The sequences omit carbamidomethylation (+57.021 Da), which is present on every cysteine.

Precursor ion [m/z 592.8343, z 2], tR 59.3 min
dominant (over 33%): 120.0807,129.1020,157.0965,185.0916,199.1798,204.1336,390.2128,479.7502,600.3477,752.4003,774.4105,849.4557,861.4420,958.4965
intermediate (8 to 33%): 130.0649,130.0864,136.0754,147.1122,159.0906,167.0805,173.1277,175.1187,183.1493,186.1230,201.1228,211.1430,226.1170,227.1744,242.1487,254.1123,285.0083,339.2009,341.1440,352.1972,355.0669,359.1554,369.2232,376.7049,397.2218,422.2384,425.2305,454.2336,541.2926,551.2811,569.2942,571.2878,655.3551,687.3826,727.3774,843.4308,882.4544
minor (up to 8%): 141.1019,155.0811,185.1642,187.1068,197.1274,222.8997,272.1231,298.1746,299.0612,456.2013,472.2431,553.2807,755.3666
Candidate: LLPSSSPLWGK
Estimated probability: 99%
Theoretical neutral mass: 1183.6601 Da | Mass error: -5.1 ppm | Matched intensity: 65% | Cleavages seen: 8 of 10 | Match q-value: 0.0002 | Source protein: Nucleolar complex protein 2 homolog (Noc2l, Q9WV70) | Protein positions: 236-246 | Protein's organism: Mus musculus | Measured neutral mass: 1183.654 Da
Interpreted peaks: 129.1020 [y1-H2O+], 130.0864 [y1-NH3+], 147.1122 [y1+], 157.0965 [internal PS-CO], 159.0906 [Imm-W], 167.0805 [internal PS-H2O], 183.1493 [internal LP-CO], 185.0916 [internal PS], 186.1230 [y2-H2O+], 187.1068 [y2-NH3+], 199.1798 [a2+], 204.1336 [y2+], 211.1430 [internal LP], 227.1744 [b2+], 254.1123 [internal PSS-H2O], 272.1231 [internal PSS], 298.1746 [internal LPS], 359.1554 [internal PSSS], 390.2128 [y3+], 397.2218 [internal PLW], 479.7502 [y9++], 569.2942 [internal PSSSPL], 600.3477 [y5+], 687.3826 [y6+], 774.4105 [y7+], 843.4308 [y8-H2O+], 861.4420 [y8+], 958.4965 [y9+]
Probable second peptide in the scan: LQPQITMIPPSAQPPR, 3+, precursor 591.99. Ions: 175.1187 [y1+], 242.1487 [b2+], 339.2009 [b3+], 369.2232 [y3+], 752.4003 [y7+], 849.4557 [y8+]

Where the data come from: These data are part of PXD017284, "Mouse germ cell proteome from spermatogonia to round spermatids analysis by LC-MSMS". Sample source (organism): Mus musculus. Sample details: material: male germ cells; fraction: fraction 5. Enzymatic digestion was performed using trypsin. The instrument in this experiment was Q Exactive HF; ions were fragmented by HCD.